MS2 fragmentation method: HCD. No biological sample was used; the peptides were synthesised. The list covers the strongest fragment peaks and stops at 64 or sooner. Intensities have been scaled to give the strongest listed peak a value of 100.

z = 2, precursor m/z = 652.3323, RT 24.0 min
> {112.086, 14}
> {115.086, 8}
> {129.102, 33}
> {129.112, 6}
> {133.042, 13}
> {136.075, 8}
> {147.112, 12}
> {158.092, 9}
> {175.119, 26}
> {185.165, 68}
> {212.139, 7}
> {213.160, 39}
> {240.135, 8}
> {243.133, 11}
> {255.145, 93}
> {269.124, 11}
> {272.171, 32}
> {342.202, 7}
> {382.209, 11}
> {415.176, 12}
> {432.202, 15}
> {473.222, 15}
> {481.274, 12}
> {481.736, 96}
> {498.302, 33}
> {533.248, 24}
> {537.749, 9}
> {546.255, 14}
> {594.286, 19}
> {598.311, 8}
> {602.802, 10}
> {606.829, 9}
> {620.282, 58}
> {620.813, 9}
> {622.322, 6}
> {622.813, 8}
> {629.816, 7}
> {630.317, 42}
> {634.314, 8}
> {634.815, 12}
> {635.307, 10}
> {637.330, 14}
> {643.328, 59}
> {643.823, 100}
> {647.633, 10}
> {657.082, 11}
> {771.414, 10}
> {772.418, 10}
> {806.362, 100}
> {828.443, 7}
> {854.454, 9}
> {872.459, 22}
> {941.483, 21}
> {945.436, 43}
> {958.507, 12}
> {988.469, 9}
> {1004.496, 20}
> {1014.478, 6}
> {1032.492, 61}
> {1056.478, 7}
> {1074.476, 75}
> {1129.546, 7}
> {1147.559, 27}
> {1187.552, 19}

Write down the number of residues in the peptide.
It contains 10 residues.

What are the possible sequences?
1. VLERWSTC(+57.02)PR (99%)

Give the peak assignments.
m/z 112.086: immonium R-NH3
m/z 129.112: immonium R
m/z 133.042: immonium C(cam)
m/z 158.092: y1-NH3
m/z 175.119: y1
m/z 185.165: a2
m/z 213.160: b2
m/z 243.133: internal LE
m/z 255.145: y2-NH3
m/z 272.171: y2
m/z 342.202: b3
m/z 415.176: y3-NH3
m/z 432.202: y3
m/z 473.222: y7-NH3^2
m/z 481.274: b4-NH3
m/z 481.736: y7^2
m/z 498.302: b4
m/z 533.248: y4
m/z 546.255: y8^2
m/z 594.286: y9-NH3^2
m/z 602.802: y9^2
m/z 620.282: y5
m/z 643.328: precursor-H2O^2
m/z 643.823: precursor-NH3^2
m/z 771.414: b6
m/z 806.362: y6
m/z 854.454: b7-H2O
m/z 872.459: b7
m/z 945.436: y7-NH3
m/z 1004.496: a8
m/z 1014.478: b8-H2O
m/z 1032.492: b8
m/z 1074.476: y8-NH3
m/z 1129.546: b9
m/z 1187.552: y9-NH3

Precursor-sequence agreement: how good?
Theoretical m/z = 652.3324, thus error = -0.2 ppm.

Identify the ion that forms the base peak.
The ion y6 gives the peak at m/z 806.362; it corresponds to the last 6 residues (WSTCPR), charge 1+.

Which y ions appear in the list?
y1, y2, y3, y4, y5, y6, y7, y8 and y9.